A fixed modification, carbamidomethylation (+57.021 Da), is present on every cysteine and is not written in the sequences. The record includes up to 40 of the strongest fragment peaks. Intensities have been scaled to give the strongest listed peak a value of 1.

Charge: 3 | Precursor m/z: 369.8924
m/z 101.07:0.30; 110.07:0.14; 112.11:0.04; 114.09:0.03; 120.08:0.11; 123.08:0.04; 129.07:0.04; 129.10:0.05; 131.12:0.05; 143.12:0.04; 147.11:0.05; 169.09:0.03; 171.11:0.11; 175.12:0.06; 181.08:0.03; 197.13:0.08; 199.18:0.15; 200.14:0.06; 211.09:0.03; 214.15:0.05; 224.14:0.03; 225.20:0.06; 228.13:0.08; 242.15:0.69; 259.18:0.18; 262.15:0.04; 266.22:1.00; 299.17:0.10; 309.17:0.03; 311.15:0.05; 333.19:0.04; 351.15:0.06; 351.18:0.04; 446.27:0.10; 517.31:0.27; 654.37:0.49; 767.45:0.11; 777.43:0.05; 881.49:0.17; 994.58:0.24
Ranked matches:
1) LLNLHAIASR (very high)
Formula: C49H86N16O13
Precursor error: -0.6 ppm
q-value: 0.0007
Protein: Ferritin (LOC104245688, A0A1U7Y688)
Location: 187-196
Measured neutral mass: 1106.655 Da
Stretches of unproven order: none
Ions assigned:
m/z 101.07:0.30 ?; 110.07:0.14 immonium H; 112.11:0.04 ?; 114.09:0.03 ?; 120.08:0.11 ?; 123.08:0.04 ?; 129.07:0.04 ?; 129.10:0.05 ?; 131.12:0.05 ?; 143.12:0.04 ?; 147.11:0.05 ?; 169.09:0.03 ?; 171.11:0.11 ?; 175.12:0.06 y1; 181.08:0.03 ?; 197.13:0.08 ?; 199.18:0.15 a2; 200.14:0.06 ?; 211.09:0.03 ?; 214.15:0.05 ?; 224.14:0.03 ?; 225.20:0.06 ?; 228.13:0.08 ?; 242.15:0.69 ?; 259.18:0.18 ?; 262.15:0.04 y2; 266.22:1.00 ?; 299.17:0.10 ?; 309.17:0.03 ?; 311.15:0.05 ?; 333.19:0.04 y3; 351.15:0.06 ?; 351.18:0.04 ?; 446.27:0.10 y4; 517.31:0.27 y5; 654.37:0.49 y6; 767.45:0.11 y7; 777.43:0.05 ?; 881.49:0.17 y8; 994.58:0.24 y9

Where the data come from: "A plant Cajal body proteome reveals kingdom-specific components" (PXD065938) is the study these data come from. This sample is of Nicotiana benthamiana origin. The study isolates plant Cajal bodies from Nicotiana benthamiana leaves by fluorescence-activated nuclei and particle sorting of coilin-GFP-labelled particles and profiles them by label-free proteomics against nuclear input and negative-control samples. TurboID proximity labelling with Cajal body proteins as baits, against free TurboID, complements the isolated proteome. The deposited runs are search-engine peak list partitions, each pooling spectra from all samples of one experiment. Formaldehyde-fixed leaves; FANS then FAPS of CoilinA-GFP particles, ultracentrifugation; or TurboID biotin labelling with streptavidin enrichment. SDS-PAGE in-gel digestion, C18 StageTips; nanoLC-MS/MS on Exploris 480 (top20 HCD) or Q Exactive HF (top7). The sample: material: leaf nuclear fractions and isolated Cajal bodies; extract: fluorescence-activated sorted nuclei and particles, crosslink reversed; method: label-free, Orbitrap Exploris 480, top20 HCD; pooled peak list. The enzyme used for digestion was trypsin. Peaks come from MaxQuant's processed lists, in which most multiply charged fragments are given as 1+.